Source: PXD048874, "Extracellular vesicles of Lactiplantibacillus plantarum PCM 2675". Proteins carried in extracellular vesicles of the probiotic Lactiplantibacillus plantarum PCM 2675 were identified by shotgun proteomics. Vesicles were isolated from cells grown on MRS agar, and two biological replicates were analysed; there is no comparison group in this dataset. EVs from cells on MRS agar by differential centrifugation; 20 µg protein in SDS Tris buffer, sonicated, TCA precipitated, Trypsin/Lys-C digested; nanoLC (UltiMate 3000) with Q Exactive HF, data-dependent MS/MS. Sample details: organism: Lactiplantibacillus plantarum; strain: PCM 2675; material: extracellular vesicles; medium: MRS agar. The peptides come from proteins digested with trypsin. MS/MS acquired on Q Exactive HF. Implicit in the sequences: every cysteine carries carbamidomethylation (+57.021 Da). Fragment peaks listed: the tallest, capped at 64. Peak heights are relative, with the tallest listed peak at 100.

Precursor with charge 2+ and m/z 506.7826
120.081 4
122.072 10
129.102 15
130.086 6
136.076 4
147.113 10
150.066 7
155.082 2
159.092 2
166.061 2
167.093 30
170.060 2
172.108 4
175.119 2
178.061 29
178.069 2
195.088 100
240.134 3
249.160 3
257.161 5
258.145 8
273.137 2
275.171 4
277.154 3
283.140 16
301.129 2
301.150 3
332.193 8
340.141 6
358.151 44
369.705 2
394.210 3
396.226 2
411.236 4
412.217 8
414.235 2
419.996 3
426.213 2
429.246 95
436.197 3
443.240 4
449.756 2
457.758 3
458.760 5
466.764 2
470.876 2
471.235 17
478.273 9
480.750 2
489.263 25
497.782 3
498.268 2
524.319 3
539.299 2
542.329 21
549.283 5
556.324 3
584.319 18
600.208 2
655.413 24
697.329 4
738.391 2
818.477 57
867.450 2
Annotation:
m/z 147.11: y1
m/z 275.17: y2
m/z 332.19: y3
m/z 429.25: y4
m/z 542.33: y5
m/z 655.41: y6
m/z 818.48: y7
m/z 478.27: y8 2+
m/z 195.09: b2
m/z 358.15: b3
m/z 471.24: b4
m/z 584.32: b5
m/z 738.39: b7
m/z 369.71: b7 2+
m/z 129.10: y1-H2O
m/z 130.09: y1-NH3
m/z 257.16: y2-H2O
m/z 258.15: y2-NH3
m/z 411.24: y4-H2O
m/z 412.22: y4-NH3
m/z 340.14: b3-H2O
m/z 167.09: a2
m/z 443.24: a4
m/z 556.32: a5
m/z 497.78: precursor-H2O 2+
m/z 498.27: precursor-NH3 2+
m/z 155.08: internal PG
m/z 249.16: internal YI-CO
m/z 273.14: internal HY-CO
m/z 277.15: internal YI
m/z 283.14: internal PGQ
m/z 301.13: internal HY
m/z 396.23: internal LPGQ
m/z 136.08: immonium Y
Peptide call: GHYILPGQK [very strong]
PTMs: none | Formula: C47H73N13O12 | Calculated mass: 1011.5502 Da | Precursor error: +0.5 ppm | Share of listed intensity explained: 79% | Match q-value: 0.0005 | Observed mass: 1011.551 Da